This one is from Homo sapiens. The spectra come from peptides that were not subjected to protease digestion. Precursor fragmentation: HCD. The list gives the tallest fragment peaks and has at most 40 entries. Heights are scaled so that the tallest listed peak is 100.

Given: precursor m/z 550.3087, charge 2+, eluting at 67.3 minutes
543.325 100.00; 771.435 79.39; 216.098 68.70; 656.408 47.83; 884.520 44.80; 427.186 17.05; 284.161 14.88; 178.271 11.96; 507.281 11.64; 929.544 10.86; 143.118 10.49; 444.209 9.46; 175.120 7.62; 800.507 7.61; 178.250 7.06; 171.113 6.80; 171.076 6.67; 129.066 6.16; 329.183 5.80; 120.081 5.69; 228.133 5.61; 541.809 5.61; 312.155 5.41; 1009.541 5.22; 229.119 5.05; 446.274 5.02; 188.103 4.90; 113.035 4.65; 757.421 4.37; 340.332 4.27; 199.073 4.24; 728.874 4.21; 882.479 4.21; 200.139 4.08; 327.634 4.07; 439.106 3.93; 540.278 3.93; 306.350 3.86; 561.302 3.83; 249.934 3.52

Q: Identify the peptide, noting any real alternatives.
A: TNIDLPASLR, 99%

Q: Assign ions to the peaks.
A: 175.12 [y1]; 446.27 [y4]; 543.33 [y5]; 656.41 [y6]; 771.44 [y7]; 884.52 [y8]; 216.10 [b2]; 329.18 [b3]; 444.21 [b4]; 199.07 [b2-17]; 312.16 [b3-17]; 427.19 [b4-17]; 188.10 [a2]; 200.14 [NI-28 internal]; 228.13 [NI internal]; 229.12 [ID internal]

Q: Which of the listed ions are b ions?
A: b2, b3 and b4.

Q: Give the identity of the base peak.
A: The peak at m/z 543.325 comes from y5, that is, the last 5 residues (PASLR), charge 1+.

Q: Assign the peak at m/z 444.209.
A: The peak at m/z 444.209 is assigned to b4, which represents the first 4 residues (TNID), charge 1+.

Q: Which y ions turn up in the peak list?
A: y1, y4, y5, y6, y7 and y8.